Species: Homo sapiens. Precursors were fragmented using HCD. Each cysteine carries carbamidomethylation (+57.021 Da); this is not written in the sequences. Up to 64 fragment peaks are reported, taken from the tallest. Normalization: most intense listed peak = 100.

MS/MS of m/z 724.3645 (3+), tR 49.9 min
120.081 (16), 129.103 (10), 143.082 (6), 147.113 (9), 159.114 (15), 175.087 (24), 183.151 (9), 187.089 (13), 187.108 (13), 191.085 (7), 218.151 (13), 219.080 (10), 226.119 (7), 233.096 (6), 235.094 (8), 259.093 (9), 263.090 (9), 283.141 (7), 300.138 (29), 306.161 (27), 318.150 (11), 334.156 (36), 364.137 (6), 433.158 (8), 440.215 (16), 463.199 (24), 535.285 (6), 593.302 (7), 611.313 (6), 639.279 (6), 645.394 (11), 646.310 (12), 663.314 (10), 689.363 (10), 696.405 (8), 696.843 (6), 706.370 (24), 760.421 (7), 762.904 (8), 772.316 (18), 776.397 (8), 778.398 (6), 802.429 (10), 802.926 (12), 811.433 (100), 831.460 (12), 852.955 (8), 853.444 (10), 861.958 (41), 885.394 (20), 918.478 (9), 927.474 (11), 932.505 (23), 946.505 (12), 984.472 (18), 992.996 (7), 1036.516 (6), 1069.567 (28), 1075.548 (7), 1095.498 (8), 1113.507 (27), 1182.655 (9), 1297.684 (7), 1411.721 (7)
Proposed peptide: VSMMTPINDLHTADSLNLAK
Confidence in the match: probable
Modified residues: none
Molecular formula: C92H155N25O31S2
Mass error: -2.1 ppm
Matched intensity: 58%
Protein match: Beta-adducin (ADD2, P35612)
Protein positions: 109-128
Species: Homo sapiens
Residues whose order the peaks leave open: S15-L18
Peaks accounted for: 147.11 [y1], 218.15 [y2], 645.39 [y6], 760.42 [y7], 831.46 [y8], 932.51 [y9], 1069.57 [y10], 535.29 [y10^2+], 1182.66 [y11], 1297.68 [y12], 1411.72 [y13], 706.37 [y13^2+], 762.90 [y14^2+], 811.43 [y15^2+], 861.96 [y16^2+], 927.47 [y17^2+], 993.00 [y18^2+], 1036.52 [y19^2+], 187.11 [b2], 318.15 [b3], 129.10 [y1-H2O], 802.43 [y15-H2O^2+], 802.93 [y15-NH3^2+], 852.96 [y16-H2O^2+], 853.44 [y16-NH3^2+], 918.48 [y17-H2O^2+], 300.14 [b3-H2O], 159.11 [a2], 191.09 [SM-CO internal], 219.08 [SM internal], 233.10 [MT internal], 235.09 [MM-CO internal], 263.09 [MM internal], 364.14 [MMT internal], 440.22 [PIND internal]